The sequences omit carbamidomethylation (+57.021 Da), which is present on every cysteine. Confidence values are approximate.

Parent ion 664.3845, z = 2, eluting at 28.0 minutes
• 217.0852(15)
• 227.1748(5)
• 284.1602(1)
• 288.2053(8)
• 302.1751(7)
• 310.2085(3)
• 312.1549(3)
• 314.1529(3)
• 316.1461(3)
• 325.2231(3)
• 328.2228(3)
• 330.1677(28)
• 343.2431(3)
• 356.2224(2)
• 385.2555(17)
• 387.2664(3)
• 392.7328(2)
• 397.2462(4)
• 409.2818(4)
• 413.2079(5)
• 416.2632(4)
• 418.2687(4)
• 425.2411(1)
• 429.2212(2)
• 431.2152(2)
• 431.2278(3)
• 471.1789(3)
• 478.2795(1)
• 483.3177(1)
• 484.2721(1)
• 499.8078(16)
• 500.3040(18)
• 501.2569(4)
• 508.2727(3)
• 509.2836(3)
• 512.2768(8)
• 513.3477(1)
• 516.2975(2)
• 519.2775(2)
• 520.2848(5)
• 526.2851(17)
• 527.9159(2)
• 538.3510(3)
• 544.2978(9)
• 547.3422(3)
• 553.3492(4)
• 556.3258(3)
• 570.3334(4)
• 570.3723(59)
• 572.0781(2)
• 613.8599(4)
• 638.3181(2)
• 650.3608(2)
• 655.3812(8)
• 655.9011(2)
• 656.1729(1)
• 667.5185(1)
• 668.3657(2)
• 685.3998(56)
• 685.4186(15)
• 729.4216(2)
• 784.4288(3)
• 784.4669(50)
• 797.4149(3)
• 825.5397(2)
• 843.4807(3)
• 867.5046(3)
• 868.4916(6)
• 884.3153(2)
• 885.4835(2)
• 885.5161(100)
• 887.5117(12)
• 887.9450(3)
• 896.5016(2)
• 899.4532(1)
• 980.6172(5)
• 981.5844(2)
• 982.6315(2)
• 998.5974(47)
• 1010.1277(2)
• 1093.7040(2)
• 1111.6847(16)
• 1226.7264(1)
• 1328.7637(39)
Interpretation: TDIITVDGKPLR [very high]
Calculated monoisotopic mass: 1326.7507 Da; Error: +2.8 ppm; Share of listed intensity explained: 71%; From protein: Pseudouridine synthase (BruAb2_0201, Q579N9); Residues: 117-128; Organism: Brucella abortus; Order taken from the database: L11-R12
Fragment annotation:
b2 217.0852
int. II 227.1748
y2 288.2053
a3 302.1751
b3-18 312.1549
int. IIT 328.2228
b3 330.1677
y3 385.2555
y7^2 392.7328
b4-18 425.2411
y9^2 499.8078
b10-17^2 512.2768
y4 513.3477
b5-18 526.2851
b5 544.2978
y10-18^2 547.3422
y5-17 553.3492
y5 570.3723
y11^2 613.8599
precursor-18^2 655.3812
y6-17 668.3657
y6 685.3998
y7 784.4669
b8-18 797.4149
y8-18 867.5046
y8-17 868.4916
y8 885.5161
y9-17 981.5844
y9 998.5974
y10 1111.6847
y11 1226.7264

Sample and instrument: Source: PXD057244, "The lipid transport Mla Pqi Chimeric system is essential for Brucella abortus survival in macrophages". Material from Brucella abortus was analysed. The sample: material: cell lysate; extract: Strep-tag affinity pull-down of MpcA (MagStrep XT beads). The digest was prepared with trypsin. What were the spectra measured on? timsTOF Pro.